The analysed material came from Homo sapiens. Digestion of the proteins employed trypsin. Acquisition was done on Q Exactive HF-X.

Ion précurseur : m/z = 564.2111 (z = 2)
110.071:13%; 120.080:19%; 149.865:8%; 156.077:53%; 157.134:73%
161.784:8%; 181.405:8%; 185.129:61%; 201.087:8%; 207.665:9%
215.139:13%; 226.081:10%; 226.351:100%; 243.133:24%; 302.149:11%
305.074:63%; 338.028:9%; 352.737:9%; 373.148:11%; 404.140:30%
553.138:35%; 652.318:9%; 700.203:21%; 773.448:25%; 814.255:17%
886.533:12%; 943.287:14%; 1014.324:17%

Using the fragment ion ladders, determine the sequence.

A precursor at m/z 564.2111 with charge 2+ means a neutral mass of 1126.408 Da.

Reading from the C-terminal end, the y series starts at water plus a proton (19.018):
y1 156.077: +137.059 = H
y2 305.074: +148.997 = C(+45.99)
y3 404.140: +99.066 = V
y4 553.138: +148.998 = C(+45.99)
y5 700.203: +147.065 = F
y6 814.255: +114.052 = N
y7 943.287: +129.032 = E
y8 1014.324: +71.037 = A
MH+ - last y ion: 113.09 = L/I

We match the spectrum to LAENFC(mmts)VC(mmts)H, calculated mass 1126.407 Da. Note that the steps do not separate L from I.

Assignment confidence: 99%
Matched peaks:
- imm H, 110.071
- imm F, 120.080
- y1, 156.077
- a2, 157.134
- b2, 185.129
- internal AE, 201.087
- y2, 305.074
- y3, 404.140
- y4, 553.138
- y5, 700.203
- y6, 814.255
- y7, 943.287
- y8, 1014.324